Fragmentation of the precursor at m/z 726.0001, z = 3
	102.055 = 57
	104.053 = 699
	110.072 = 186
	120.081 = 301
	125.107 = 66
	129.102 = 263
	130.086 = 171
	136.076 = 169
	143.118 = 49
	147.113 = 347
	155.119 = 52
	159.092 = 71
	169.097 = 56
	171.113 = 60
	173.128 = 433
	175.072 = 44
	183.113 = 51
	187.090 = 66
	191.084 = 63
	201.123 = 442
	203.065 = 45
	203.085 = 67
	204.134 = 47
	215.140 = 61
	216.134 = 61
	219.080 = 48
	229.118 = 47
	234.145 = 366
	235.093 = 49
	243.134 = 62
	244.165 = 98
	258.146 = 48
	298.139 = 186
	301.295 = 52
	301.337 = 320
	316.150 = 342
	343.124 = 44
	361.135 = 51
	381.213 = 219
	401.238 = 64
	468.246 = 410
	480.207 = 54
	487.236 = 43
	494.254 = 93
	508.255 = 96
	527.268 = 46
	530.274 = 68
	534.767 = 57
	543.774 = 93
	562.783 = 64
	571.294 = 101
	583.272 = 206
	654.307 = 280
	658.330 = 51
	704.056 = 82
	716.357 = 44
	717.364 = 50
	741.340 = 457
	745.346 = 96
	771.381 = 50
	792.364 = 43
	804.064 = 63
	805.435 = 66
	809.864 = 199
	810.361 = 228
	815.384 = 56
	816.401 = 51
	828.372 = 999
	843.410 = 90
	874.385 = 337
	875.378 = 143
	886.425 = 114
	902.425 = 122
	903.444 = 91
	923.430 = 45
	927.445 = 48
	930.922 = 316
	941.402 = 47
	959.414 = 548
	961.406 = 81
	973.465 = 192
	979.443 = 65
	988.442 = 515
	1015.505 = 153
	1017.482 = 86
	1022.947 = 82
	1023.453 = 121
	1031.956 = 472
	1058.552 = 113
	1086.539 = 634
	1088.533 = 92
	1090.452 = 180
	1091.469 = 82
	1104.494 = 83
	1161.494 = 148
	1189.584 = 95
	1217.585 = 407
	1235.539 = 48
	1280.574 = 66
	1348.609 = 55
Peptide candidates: {"LSDLEERTAAMMSSADSFSK": 0.99}
Formula: C89H146N24O35S2; Matched intensity: 76%; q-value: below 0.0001; Protein match: Syntaxin-binding protein 5 (Stxbp5, Q8K400); Location: 1116-1135; Organism: Mus musculus
Ion assignments: 147.113 = y(1), 234.145 = y(2), 381.213 = y(3), 468.246 = y(4), 583.272 = y(5), 654.307 = y(6), 741.340 = y(7), 828.372 = y(8), 959.414 = y(9), 480.207 = y(9) 2+, 1090.452 = y(10), 1161.494 = y(11), 745.346 = y(14) 2+, 809.864 = y(15) 2+, 874.385 = y(16) 2+, 930.922 = y(17) 2+, 988.442 = y(18) 2+, 1031.956 = y(19) 2+, 201.123 = b(2), 316.150 = b(3), 1015.505 = b(9), 508.255 = b(9) 2+, 1086.539 = b(10), 543.774 = b(10) 2+, 1217.585 = b(11), 1348.609 = b(12), 129.102 = y(1)-H2O, 130.086 = y(1)-NH3, 216.134 = y(2)-H2O, 810.361 = y(8)-H2O, 941.402 = y(9)-H2O, 979.443 = y(18)-H2O 2+, 1022.947 = y(19)-H2O 2+, 183.113 = b(2)-H2O, 298.139 = b(3)-H2O, 927.445 = b(8)-NH3, 534.767 = b(10)-H2O 2+, 173.128 = a(2), 1058.552 = a(10), 1189.584 = a(11), 175.072 = internal SS, 191.084 = internal MS-CO, 203.065 = internal SD, 203.085 = internal AM, 215.140 = internal LE-CO, 219.080 = internal MS, 229.118 = internal DL, 243.134 = internal LE, 361.135 = internal SSAD, 102.055 = imm E, 104.053 = imm M, 120.081 = imm F, 1023.453 = y(19)-H2O 2+ isotope

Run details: Species: Mus musculus. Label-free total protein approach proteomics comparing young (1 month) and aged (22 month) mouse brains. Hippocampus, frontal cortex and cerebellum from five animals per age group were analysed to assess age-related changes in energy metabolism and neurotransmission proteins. Proteins were digested with trypsin. Setup: Q Exactive HF, HCD.